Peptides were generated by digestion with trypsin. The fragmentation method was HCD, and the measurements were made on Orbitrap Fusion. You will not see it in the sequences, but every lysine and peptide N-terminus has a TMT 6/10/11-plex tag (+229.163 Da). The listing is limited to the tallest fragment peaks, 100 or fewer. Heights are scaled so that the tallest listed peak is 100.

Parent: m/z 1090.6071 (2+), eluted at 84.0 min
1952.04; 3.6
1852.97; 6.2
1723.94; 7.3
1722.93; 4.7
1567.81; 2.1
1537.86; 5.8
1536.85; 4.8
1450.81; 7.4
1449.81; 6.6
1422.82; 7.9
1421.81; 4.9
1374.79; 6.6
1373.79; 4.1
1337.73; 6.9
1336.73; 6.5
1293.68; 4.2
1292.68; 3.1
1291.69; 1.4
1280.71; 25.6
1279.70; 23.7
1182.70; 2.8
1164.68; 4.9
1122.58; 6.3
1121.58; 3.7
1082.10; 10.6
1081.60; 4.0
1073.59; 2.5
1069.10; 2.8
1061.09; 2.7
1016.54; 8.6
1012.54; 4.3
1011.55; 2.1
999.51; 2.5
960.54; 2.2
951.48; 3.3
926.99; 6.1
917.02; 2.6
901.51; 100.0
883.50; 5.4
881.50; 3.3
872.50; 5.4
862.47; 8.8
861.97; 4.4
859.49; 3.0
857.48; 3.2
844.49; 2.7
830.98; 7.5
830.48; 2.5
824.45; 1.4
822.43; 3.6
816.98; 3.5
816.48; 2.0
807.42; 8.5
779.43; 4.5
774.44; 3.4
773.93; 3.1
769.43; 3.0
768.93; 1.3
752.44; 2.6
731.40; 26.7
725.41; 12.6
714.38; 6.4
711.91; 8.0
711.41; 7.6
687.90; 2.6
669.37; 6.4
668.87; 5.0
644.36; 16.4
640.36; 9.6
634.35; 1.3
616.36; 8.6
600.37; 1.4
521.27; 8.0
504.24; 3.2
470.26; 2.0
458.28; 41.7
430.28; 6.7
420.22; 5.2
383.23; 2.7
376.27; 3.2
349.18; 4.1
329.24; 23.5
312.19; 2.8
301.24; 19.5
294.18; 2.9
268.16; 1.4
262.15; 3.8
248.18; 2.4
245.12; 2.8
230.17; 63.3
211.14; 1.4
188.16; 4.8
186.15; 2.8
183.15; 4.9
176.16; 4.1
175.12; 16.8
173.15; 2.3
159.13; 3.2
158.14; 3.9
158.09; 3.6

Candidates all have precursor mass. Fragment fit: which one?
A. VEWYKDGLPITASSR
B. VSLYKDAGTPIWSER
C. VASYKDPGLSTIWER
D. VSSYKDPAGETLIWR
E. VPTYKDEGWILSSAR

A. How many b and y ions match? 27 for A, 3 for B, 2 for C, 2 for D and 4 for E.

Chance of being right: 99%
Ion assignments: y1 = 175.12, y2 = 262.15, y3 = 349.18, y4 = 420.22, y5 = 521.27, y6 = 634.35, y7 = 731.40, y8 = 844.49, y9 = 901.51, y10 = 1016.54, y11 = 1373.79, y12 = 1536.85, y12++ = 768.93, y13 = 1722.93, y13++ = 861.97, b1 = 329.24, b2 = 458.28, b3 = 644.36, b4 = 807.42, b5 = 1164.68, b6 = 1279.70, b7 = 1336.73, b7++ = 668.87, b8 = 1449.81, b8++ = 725.41, b9++ = 773.93, b10++ = 830.48, y1-NH3 = 158.09, y2-NH3 = 245.12, y5-NH3 = 504.24, y7-NH3 = 714.38, y9-H2O = 883.50, y10-NH3 = 999.51, a1 = 301.24, a2 = 430.28, a3 = 616.36, a4 = 779.43, a8 = 1421.81, precursor-H2O++ = 1081.60, precursor-NH3++ = 1082.10, LP-CO internal = 183.15, LP internal = 211.14, GLP internal = 268.16, PIT-H2O internal = 294.18, PIT internal = 312.19, PITA internal = 383.23, PITAS internal = 470.26, WYKD internal = 822.43, whole tag = 230.17, b7++ iso1 = 669.37, b9++ iso1 = 774.44, y13++ iso1 = 862.47, b6 iso1 = 1280.71, b7 iso1 = 1337.73, y11 iso1 = 1374.79, a8 iso1 = 1422.82, b8 iso1 = 1450.81, y12 iso1 = 1537.86, y13 iso1 = 1723.94